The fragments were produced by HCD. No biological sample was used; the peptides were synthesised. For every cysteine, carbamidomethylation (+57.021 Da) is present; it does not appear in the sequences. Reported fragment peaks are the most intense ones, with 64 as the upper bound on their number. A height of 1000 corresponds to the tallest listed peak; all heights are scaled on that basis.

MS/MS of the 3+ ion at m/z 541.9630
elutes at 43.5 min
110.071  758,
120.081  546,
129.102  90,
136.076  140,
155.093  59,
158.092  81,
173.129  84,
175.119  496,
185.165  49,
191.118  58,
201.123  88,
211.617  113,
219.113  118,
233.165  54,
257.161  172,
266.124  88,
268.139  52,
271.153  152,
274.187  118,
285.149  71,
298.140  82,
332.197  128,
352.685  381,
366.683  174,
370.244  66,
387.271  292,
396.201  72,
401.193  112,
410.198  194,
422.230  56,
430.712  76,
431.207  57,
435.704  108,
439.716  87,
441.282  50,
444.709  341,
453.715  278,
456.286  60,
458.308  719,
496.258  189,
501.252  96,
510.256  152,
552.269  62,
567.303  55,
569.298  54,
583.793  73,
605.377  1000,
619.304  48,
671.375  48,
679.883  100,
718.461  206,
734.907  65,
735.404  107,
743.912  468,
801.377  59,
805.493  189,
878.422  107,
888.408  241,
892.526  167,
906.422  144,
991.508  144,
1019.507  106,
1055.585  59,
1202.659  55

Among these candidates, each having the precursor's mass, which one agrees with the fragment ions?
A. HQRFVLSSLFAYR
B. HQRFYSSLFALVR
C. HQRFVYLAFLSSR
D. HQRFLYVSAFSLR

B
The counts of b and y ions that match are 10 for A, 25 for B, 10 for C and 10 for D.

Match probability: 99%
Explained peaks: 605.377 [y5], 110.071 [imm H], 458.308 [y4], 120.081 [imm F], 175.119 [y1], 743.912 [y12^2], 444.709 [b7-H2O^2], 387.271 [y3], 453.715 [b7^2], 888.408 [b7-H2O], 718.461 [y6], 410.198 [b6^2], 805.493 [y7], 366.683 [b5^2], 257.161 [y2-NH3], 892.526 [y8], 510.256 [b8^2], 906.422 [b7], 991.508 [a8], 136.076 [imm Y], 332.197 [internal LFA], 274.187 [y2], 219.113 [internal FA], 211.617 [b3^2], 401.193 [b6-H2O^2], 878.422 [a7], 735.404 [y12-NH3^2], 1019.507 [b8], 679.883 [y11^2], 501.252 [b8-H2O^2], 266.124 [b2], 201.123 [internal SL], 173.129 [internal SL-CO], 158.092 [y1-NH3], 583.793 [b9^2], 285.149 [b4^2], 370.244 [y3-NH3], 734.907 [y12-H2O^2], 552.269 [b4-NH3], 801.377 [b6-H2O], 1055.585 [y9], 191.118 [internal FA-CO], 422.230 [b3], 1202.659 [y10], 569.298 [b4], 441.282 [y4-NH3], 671.375 [y11-NH3^2], 619.304 [b10^2]